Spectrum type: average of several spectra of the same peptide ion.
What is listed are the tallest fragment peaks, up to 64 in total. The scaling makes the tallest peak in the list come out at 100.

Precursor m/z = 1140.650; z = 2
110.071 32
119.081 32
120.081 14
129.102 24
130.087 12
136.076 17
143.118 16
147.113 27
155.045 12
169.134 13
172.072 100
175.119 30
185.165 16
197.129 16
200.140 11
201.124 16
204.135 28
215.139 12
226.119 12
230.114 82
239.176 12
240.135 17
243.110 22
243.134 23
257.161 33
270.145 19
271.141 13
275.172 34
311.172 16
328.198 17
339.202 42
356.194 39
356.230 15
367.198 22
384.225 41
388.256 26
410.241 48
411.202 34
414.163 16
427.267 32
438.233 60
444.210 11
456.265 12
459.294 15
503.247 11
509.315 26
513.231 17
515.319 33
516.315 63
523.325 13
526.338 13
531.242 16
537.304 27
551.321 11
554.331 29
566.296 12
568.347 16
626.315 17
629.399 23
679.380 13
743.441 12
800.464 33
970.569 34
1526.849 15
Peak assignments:
* 129.102 = y1-H2O
* 130.087 = y1-NH3
* 147.113 = y1
* 155.045 = b2-NH3
* 172.072 = b2
* 201.124 = internal IS
* 204.135 = y2
* 230.114 = internal GTA
* 257.161 = a3
* 275.172 = y3
* 356.194 = internal NIGA
* 356.230 = a4
* 367.198 = b4-NH3
* 384.225 = b4
* 388.256 = y4
* 438.233 = b5-NH3
* 459.294 = y5
* 516.315 = y6
* 526.338 = a6
* 537.304 = b6-NH3
* 554.331 = b6
* 629.399 = y7
* 743.441 = y8
* 800.464 = y9
* 970.569 = y11
* 1526.849 = y17
Possible sequences:
1) GNLVAVISN[+0.9840]GTAVLGLGNIGALAGK - 98%
Mods: deamidation on N9
Molecular formula: C100H174N28O32
Calculated mass: 2279.2849 Da
Bonds covered: 14 of 24
Source protein: NADP-dependent malic enzyme (maeB, P76558)
Location: 64-88
Order not fixed by the main ion series: G1-N2, L3-V4, A5-V6, I7-S8, N9-L14, G15-L16

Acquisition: Sampled organism(s): Escherichia coli. Which fragmentation method? HCD.